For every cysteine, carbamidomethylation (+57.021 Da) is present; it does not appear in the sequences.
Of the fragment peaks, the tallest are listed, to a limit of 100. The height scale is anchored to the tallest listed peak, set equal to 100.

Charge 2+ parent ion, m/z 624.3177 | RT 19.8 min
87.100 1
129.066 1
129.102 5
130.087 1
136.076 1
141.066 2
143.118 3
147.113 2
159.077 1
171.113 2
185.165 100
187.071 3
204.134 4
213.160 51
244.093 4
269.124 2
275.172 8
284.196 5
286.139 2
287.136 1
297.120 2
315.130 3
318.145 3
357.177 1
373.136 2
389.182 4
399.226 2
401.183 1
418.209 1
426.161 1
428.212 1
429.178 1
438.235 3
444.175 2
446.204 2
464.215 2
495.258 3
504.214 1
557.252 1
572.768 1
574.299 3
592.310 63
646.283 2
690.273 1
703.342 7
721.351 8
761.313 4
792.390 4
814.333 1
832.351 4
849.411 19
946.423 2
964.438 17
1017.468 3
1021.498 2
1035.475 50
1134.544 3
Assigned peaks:
- y1, 147.113
- y2, 204.134
- y3, 275.172
- y4, 438.235
- y5, 495.258
- y6, 592.310
- y7, 721.351
- y8, 792.390
- y9, 849.411
- y10, 964.438
- y11, 1035.475
- y12, 1134.544
- b2, 213.160
- b3, 284.196
- b4, 399.226
- y1-18, 129.102
- y1-17, 130.087
- y7-18, 703.342
- y10-18, 946.423
- y11-18, 1017.468
- a2, 185.165
- internal GA, 129.066
- internal VA-28, 143.118
- internal AD-28, 159.077
- internal VA, 171.113
- internal AD, 187.071
- internal ADG, 244.093
- internal VAD, 286.139
- internal ADGA, 315.130
- internal PGY, 318.145
- internal DGAE, 373.136
- internal PGYA, 389.182
- internal PGYAG, 446.204
- Imm-Y, 136.076
Shortlist:
#1 LVADGAEPGYAGK, 99%
Bond coverage: 12 of 12 | Protein match: Ketol-acid reductoisomerase (NADP(+)) (ilvC, Q7MYK9) | Location: 240-252 | Taxon: Photorhabdus laumondii | Precursor neutral mass: 1246.621 Da | Order taken from the database: none

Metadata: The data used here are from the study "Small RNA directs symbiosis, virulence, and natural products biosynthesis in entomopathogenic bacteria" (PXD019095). The sample analysed here came from Photorhabdus laumondii. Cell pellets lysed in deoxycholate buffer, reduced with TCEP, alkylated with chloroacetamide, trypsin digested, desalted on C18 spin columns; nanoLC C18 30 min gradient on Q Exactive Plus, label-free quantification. Protein cleavage by trypsin.